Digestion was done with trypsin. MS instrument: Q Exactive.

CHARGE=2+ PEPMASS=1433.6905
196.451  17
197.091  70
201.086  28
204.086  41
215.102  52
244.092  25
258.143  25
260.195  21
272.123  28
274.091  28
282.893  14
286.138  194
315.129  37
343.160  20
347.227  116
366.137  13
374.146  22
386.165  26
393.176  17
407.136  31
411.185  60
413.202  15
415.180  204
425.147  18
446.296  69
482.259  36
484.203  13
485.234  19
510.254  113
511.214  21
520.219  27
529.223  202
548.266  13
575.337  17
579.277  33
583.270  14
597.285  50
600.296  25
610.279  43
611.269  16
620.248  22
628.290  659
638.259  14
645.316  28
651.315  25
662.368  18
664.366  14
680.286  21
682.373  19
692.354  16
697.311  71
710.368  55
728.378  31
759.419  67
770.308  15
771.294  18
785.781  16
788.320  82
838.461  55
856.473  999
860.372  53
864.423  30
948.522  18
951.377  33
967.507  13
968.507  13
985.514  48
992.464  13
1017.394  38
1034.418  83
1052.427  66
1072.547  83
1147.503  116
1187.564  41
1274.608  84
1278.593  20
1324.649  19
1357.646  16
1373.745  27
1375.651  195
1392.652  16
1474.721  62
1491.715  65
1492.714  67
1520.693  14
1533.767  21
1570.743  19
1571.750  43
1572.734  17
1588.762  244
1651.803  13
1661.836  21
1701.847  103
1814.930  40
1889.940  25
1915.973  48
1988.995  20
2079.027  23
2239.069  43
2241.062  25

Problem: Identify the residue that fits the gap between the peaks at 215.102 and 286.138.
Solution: The gap comes to 71.036. The residue that fits is alanine (A), residue mass 71.037.

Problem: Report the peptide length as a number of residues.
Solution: Number of residues: 26.

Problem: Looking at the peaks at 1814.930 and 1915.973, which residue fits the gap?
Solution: The gap is 101.043, which matches threonine (T), residue mass 101.048.

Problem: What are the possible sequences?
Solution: (+42.01)-TAAENVC(+57.02)YTLINVTSDSEPPSEVSLK
Certainty: 99%

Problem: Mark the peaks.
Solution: 197.09 b2-H2O | 201.09 AE internal | 215.10 b2 | 244.09 EN internal | 258.14 a3 | 260.20 y2 | 272.12 AAE internal | 286.14 b3 | 315.13 AEN internal | 343.16 ENV internal | 347.23 y3 | 374.15 NVC(+57.02) internal | 386.17 AAEN internal | 407.14 C(+57.02)YT-H2O internal | 411.19 SEPP internal | 413.20 PSEV internal | 415.18 b4 | 425.15 C(+57.02)YT internal | 446.30 y4 | 510.25 PPSEV internal | 511.21 b5-H2O | 529.22 b5 | 575.34 y5 | 597.29 PPSEVS internal | 600.30 a6 | 610.28 b6-H2O | 611.27 b6-NH3 | 628.29 b6 | 662.37 y6 | 759.42 y7 | 770.31 b7-H2O | 771.29 b7-NH3 | 788.32 b7 | 838.46 y8-H2O | 856.47 y8 | 951.38 b8 | 967.51 y9-H2O | 968.51 y9-H2O 13C | 985.51 y9 | 1034.42 b9-H2O | 1052.43 b9 | 1072.55 y10 | 1147.50 b10-H2O | 1187.56 y11 | 1274.61 y12 | 1278.59 b11 | 1357.65 y13-H2O | 1375.65 y13 | 1392.65 b12 | 1474.72 y14 | 1491.72 b13 | 1492.71 b13 13C | 1570.74 y15-H2O | 1588.76 y15 | 1701.85 y16 | 1814.93 y17 | 1915.97 y18 | 2079.03 y19 | 2239.07 y20

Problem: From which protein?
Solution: Coatomer subunit beta (COPB1, A0A671UWT9), residues 2 to 27.

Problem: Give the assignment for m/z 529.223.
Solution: Peak at m/z 529.223, assigned b5: the first 5 residues (TAAEN), charge 1+.

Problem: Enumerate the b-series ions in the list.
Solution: b2, b3, b4, b5, b6, b7, b8, b9, b11, b12 and b13.

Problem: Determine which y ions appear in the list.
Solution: y2, y3, y4, y5, y6, y7, y8, y9, y10, y11, y12, y13, y14, y15, y16, y17, y18, y19 and y20.